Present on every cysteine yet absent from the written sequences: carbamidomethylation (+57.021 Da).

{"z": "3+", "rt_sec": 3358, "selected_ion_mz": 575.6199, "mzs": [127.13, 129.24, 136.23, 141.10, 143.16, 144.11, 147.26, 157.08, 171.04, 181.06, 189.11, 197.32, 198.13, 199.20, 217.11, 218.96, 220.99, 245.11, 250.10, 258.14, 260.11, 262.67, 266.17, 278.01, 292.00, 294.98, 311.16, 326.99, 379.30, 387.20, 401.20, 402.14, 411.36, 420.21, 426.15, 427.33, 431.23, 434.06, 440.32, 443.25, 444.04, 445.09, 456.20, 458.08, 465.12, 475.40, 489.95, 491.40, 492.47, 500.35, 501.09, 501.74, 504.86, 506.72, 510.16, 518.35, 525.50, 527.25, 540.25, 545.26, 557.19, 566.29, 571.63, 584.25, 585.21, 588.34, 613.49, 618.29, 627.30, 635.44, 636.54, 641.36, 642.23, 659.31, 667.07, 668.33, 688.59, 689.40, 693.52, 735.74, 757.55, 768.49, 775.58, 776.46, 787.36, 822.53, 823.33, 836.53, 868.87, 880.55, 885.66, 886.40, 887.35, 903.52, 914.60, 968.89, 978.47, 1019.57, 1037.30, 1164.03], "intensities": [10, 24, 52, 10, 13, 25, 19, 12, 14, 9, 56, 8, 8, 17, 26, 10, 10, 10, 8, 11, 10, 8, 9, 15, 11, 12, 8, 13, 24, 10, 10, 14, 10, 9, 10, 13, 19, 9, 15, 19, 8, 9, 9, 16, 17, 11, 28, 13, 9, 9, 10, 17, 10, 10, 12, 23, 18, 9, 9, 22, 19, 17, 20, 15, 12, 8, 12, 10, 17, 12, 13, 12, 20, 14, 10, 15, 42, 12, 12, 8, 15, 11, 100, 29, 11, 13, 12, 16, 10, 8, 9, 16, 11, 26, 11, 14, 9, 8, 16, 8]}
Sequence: DTGTGLNYQSIGSGGGIK
Confidence in the match: 0.99
Could also be: none in contention
Mods: none
Elemental formula: C72H117N21O28
Precursor error: +0.1 ppm
Bonds covered: 9 of 17
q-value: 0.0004
Observed mass: 1723.838 Da
Peak assignments: Y immonium at 136.23 | y1 at 147.26 | a2 at 189.11 | b2 at 217.11 | y5 at 431.23 | y6-18 at 500.35 | y6 at 518.35 | b6-18 at 527.25 | b6 at 545.26 | b7-18 at 641.36 | b7 at 659.31 | y8 at 688.59 | y8+i at 689.40 | y9 at 775.58 | y9+i at 776.46 | y10 at 903.52

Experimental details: The biological material was derived from Methylorubrum extorquens PA1. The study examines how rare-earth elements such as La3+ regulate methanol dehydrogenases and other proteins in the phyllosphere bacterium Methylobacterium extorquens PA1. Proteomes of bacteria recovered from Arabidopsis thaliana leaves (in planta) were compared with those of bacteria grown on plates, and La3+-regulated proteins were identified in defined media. Sample details: strain: PA1; material: bacterial cells; setting: in planta (Arabidopsis thaliana phyllosphere). Protease used: trypsin. Fragmentation was carried out by HCD, with Orbitrap Fusion as the instrument. Fragment masses are of low resolution, good to about 0.5 m/z.